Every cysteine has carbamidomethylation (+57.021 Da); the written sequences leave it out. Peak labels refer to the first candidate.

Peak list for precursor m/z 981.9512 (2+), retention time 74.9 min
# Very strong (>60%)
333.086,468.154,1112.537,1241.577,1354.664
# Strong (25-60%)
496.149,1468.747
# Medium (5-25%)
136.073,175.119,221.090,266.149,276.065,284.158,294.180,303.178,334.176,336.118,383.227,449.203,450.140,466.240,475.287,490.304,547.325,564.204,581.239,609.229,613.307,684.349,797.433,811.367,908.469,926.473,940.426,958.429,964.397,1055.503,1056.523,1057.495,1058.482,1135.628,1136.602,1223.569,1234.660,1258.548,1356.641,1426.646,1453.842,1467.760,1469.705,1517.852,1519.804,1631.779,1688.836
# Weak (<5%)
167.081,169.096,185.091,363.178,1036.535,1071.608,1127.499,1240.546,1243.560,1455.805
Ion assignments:
y1	175.12
internal GY	221.09
b2	276.07
y2	303.18
b3	333.09
internal GYI	334.18
internal DGY	336.12
internal DGYI	449.20
y3	466.24
a4	468.15
b4	496.15
a5	581.24
b5	609.23
y4	613.31
y5	684.35
y6	797.43
y7-H2O	908.47
y7	926.47
y9	1112.54
y10-H2O	1223.57
y10	1241.58
y11	1354.66
ID: CDGYILEGEELAFYQR
Confidence: high
Modifications: only the fixed ones
Formula: C87H127N21O29S
Matched intensity: 66%
Cleavages seen: 13 of 15
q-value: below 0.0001
Neutral mass: 1961.888 Da
Order taken from the database: C1-D2, G8-E9
Probably co-isolated: QLHEESSFVSNPAPSVVVQTM(ox)LGPVFK (3+, m/z 981.83): y2 294.18, y4 490.30, y5 547.33, b8 958.43, b9 1057.50

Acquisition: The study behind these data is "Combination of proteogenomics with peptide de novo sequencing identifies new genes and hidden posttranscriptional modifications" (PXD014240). Organism of origin: Sordaria macrospora. Digestion: trypsin.